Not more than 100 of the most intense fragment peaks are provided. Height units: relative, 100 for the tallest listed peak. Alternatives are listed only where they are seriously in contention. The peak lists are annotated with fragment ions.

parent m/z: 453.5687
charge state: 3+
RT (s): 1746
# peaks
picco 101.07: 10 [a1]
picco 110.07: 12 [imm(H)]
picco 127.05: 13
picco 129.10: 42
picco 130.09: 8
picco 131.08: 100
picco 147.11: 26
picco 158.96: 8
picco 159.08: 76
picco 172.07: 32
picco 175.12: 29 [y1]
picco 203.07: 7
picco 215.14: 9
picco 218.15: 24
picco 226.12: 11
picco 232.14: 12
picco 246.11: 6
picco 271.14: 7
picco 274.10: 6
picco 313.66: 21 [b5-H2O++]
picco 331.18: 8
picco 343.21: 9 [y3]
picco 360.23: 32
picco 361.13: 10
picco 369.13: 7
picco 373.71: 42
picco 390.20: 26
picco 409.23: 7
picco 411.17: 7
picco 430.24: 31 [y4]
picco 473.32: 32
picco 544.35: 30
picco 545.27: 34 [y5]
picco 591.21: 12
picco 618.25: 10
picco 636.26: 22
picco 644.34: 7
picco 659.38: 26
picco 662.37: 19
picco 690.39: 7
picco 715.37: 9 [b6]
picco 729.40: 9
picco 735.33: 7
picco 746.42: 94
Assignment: QLHHQAVDSPAR
How sure: 0.99
Could also be: none found
Elemental formula: C57H91N21O18
Theoretical neutral mass: 1357.6851 Da
Precursor mass error: -0.6 ppm
Share of listed intensity explained: 16%
Bond coverage: 5 of 11
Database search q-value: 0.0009
Protein: Casein kinase I homolog 1 (YCK1, P23291)
Protein's organism: Saccharomyces cerevisiae
Residues whose order the peaks leave open: Q1-A6, P10-A11

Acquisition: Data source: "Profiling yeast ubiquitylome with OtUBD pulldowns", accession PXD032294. Sampled organism(s): Saccharomyces cerevisiae. The sample: material: whole cell lysate, affinity pulldown eluate; medium: YPD; time: mid-exponential phase. Proteins were subjected to digestion with trypsin. What were the spectra measured on? Q Exactive.